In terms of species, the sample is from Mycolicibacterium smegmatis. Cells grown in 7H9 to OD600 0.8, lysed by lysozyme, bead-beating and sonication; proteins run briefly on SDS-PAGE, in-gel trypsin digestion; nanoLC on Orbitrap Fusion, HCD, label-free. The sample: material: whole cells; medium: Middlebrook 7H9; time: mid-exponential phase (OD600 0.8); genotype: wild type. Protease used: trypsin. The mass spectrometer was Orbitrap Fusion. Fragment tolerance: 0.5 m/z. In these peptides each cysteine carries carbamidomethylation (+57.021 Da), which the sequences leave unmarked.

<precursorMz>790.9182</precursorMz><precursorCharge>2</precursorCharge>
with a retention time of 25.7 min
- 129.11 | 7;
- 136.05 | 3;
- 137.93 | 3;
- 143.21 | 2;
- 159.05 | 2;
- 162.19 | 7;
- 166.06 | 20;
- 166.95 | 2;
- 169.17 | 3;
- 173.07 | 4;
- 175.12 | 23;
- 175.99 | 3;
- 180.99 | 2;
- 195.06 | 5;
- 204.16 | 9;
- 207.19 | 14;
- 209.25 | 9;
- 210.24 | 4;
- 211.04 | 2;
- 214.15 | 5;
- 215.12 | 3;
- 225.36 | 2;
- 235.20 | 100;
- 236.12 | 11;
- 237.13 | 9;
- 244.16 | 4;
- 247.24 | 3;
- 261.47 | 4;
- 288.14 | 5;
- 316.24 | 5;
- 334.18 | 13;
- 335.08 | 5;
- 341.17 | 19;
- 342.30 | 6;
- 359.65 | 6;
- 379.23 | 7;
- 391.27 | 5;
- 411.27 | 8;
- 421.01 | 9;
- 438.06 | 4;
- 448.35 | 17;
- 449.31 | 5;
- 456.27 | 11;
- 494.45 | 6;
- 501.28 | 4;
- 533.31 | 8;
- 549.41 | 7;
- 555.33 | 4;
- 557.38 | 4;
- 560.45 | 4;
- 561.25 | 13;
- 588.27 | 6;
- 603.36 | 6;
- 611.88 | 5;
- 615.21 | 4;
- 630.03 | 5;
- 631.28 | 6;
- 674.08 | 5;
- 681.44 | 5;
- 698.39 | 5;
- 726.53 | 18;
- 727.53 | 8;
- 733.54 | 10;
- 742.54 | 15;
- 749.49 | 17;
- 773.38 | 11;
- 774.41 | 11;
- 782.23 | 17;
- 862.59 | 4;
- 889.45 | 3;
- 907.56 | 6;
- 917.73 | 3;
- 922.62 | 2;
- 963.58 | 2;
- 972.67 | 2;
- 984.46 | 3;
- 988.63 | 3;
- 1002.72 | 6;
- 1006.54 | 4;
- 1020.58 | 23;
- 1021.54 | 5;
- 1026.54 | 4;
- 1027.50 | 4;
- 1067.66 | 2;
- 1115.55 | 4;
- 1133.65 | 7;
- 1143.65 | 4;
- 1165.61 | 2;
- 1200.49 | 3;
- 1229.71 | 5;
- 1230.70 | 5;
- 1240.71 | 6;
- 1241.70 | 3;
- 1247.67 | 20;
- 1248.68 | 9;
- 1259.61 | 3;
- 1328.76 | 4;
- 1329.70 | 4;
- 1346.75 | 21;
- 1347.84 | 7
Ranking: {"PHVNIGTIGHVDHGK": 0.90}
Formula: C69H109N23O20; Precursor error: -0.0 ppm; Matched intensity: 53%; Observed mass: 1579.822 Da; Order not fixed by the main ion series: T7-I8, G14-K15
Annotation:
y2	204.16
y3	341.17
y4	456.27
y5	555.33
y7	749.49
y9	963.58
y10	1020.58
y11	1133.65
y12	1247.67
y13	1346.75
y14^2+	742.54
b2	235.20
b3	334.18
b4	448.35
b5	561.25
b9	889.45
b10	1026.54
b12	1240.71
y1-H2O	129.11
y11-H2O	1115.55
y12-H2O	1229.71
y12-NH3	1230.70
y13-H2O	1328.76
y14-H2O^2+	733.54
b3-H2O	316.24
a2	207.19
a5	533.31
parent-H2O^2+	782.23
b4 isotope	449.31
y10 isotope	1021.54
b12 isotope	1241.70
y12 isotope	1248.68
y13 isotope	1347.84